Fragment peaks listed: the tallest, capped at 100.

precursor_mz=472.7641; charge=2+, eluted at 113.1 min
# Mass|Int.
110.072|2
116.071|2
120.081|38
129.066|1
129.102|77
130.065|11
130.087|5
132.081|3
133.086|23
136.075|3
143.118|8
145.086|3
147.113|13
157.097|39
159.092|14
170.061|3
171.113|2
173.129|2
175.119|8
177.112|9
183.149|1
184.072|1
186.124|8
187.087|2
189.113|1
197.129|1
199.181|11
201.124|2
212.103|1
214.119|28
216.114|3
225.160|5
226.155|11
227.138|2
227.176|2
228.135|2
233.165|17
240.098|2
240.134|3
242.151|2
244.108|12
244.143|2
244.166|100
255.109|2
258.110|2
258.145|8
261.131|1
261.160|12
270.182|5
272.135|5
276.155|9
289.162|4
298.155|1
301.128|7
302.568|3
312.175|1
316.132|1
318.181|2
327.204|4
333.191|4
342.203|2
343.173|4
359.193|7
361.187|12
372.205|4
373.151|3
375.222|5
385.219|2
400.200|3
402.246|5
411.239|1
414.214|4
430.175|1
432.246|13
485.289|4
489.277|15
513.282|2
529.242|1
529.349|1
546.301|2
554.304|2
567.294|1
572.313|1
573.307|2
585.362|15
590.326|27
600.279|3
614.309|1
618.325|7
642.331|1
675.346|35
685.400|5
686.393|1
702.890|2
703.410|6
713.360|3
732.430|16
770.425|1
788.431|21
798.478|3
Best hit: (carb)-ILGWGVEK - 90%
Formula: C44H69N11O12 | Precursor mass error: +1.0 ppm | Matched intensity: 34% | Backbone bonds with an ion: 7 of 7 | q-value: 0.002 | Neutral mass: 943.514 Da
What each peak is: 129.102 a1 | 157.097 b1 | 675.346 y6 | 788.431 y7 | 159.092 W immonium | 432.246 y4 | 147.113 y1 | 276.155 y2 | 258.145 y2-H2O | 618.325 y5 | 301.128 internal GWG | 130.087 y1-NH3 | 270.182 b2 | 375.222 y3 | 414.214 internal LGWG | 327.204 b3 | 485.289 a4 | 400.200 internal GWGV | 513.282 b4 | 770.425 y7-H2O

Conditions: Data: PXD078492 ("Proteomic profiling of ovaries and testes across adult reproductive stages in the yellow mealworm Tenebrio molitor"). The origin of the sample is Tenebrio molitor. Experimental condition: material: ovary; time: 1 days post-eclosion. Enzyme used for proteolysis: trypsin. Measured on Q Exactive HF (HCD).